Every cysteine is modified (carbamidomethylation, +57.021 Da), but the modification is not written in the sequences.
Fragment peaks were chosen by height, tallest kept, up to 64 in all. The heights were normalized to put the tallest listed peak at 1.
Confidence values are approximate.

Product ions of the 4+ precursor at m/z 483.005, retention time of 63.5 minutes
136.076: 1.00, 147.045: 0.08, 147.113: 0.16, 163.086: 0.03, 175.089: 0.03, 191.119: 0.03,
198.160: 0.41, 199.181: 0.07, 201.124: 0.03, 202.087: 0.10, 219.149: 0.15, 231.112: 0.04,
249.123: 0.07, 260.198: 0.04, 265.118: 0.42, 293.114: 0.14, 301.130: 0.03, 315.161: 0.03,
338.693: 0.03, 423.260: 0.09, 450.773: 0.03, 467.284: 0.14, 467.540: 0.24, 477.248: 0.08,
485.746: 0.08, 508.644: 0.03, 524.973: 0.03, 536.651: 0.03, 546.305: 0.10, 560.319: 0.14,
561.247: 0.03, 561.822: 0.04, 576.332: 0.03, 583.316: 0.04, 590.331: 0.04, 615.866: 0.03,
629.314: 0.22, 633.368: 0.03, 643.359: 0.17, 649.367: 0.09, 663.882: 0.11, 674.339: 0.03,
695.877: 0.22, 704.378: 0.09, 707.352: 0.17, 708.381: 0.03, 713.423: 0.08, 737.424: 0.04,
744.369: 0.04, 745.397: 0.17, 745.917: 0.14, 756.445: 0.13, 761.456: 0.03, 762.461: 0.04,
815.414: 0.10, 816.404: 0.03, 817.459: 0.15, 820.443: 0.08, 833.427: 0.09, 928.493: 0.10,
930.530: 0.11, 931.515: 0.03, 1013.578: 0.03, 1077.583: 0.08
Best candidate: YEFVTREALLM(ox)HYLK
Probability: 0.99
Chemical formula: C90H137N21O24S; Calculated monoisotopic mass: 1927.9866 Da; Matched intensity: 45%; Source protein: Zinc finger protein Rlf (RLF, Q13129); Residues: 1136-1150; Neutral mass: 1927.991 Da; Stretches of unproven order: Y1-E2, F3-V4, T5-L9
Labelled peaks: [(136.076, "Y immonium"), (147.113, "y1"), (260.198, "y2"), (265.118, "a2"), (293.114, "b2"), (423.260, "y3"), (546.305, "y13^3+"), (560.319, "y4"), (561.247, "internal LM(ox)HY"), (643.359, "y5-CH4SO"), (663.882, "y11-CH4SO^2+"), (695.877, "y11^2+"), (707.352, "y5"), (756.445, "y6-CH4SO"), (820.443, "y6")]

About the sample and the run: The sample was obtained from Homo sapiens. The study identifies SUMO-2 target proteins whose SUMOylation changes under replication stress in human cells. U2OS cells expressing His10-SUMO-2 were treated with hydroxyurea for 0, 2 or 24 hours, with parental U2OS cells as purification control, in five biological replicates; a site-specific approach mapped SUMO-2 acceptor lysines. The sample: strain: U2OS; treatment: untreated; time: 0 h; extract: His10-SUMO-2 conjugate purification (denaturing). Digest: trypsin. These are HCD spectra.